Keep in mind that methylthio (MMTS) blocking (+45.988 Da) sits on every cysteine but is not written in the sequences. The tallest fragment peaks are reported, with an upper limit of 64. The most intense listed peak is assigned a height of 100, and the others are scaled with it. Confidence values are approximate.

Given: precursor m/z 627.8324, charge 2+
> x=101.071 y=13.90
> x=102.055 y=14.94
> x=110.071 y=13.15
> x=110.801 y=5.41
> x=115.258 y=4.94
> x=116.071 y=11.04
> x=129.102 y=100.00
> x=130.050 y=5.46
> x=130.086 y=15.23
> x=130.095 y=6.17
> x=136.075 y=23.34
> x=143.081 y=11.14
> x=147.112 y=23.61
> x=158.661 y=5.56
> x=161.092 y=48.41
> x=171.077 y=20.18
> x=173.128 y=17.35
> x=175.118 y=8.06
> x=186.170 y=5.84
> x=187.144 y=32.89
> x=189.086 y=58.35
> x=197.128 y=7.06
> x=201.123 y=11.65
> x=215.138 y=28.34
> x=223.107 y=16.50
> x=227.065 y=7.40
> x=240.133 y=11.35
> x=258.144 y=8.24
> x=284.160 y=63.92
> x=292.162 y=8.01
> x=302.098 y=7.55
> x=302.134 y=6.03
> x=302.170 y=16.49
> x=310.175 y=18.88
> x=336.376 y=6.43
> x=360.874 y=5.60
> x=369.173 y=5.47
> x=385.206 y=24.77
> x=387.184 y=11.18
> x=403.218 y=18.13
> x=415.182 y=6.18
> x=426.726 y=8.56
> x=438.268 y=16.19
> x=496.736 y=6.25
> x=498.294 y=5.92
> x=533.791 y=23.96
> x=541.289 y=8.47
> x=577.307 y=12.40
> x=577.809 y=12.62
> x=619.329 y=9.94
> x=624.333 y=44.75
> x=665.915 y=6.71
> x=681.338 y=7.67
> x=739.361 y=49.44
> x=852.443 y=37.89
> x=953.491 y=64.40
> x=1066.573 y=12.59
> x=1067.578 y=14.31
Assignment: TSLTIDGEKYK
Confidence: very strong
Mods: none
Calculated monoisotopic mass: 1253.6503 Da
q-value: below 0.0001
Protein: LOW QUALITY PROTEIN: apolipophorins-like (LOC103505251, A0A3Q0IJI9)
Location: 1133-1143
Organism: Diaphorina citri
Order not shown by the fragments: G7-E8
Annotation: E immonium (102.055) | y1-H2O+ (129.102) | y1-NH3+ (130.086) | Y immonium (136.075) | y1+ (147.112) | a2+ (161.092) | b2-H2O+ (171.077) | int. SL-CO (173.128) | int. LT-CO (187.144) | b2+ (189.086) | int. LT-H2O (197.128) | int. SL (201.123) | int. LT (215.138) | int. EK-H2O (240.133) | int. EK (258.144) | b3-H2O+ (284.160) | y2-H2O+ (292.162) | int. DGE (302.098) | b3+ (302.170) | y2+ (310.175) | b4-H2O+ (385.206) | int. TIDG (387.184) | b4+ (403.218) | int. IDGE (415.182) | y7++ (426.726) | y3+ (438.268) | b5-H2O+ (498.294) | y9++ (533.791) | y10++ (577.307) | y10++ iso1 (577.809) | y5+ (624.333) | y6+ (739.361) | y7+ (852.443) | y8+ (953.491) | y9+ (1066.573) | y9+ iso1 (1067.578)

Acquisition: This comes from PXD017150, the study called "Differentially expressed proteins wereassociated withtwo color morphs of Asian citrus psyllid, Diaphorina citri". Species sampled: Diaphorina citri. Protease: trypsin. Run on Q Exactive.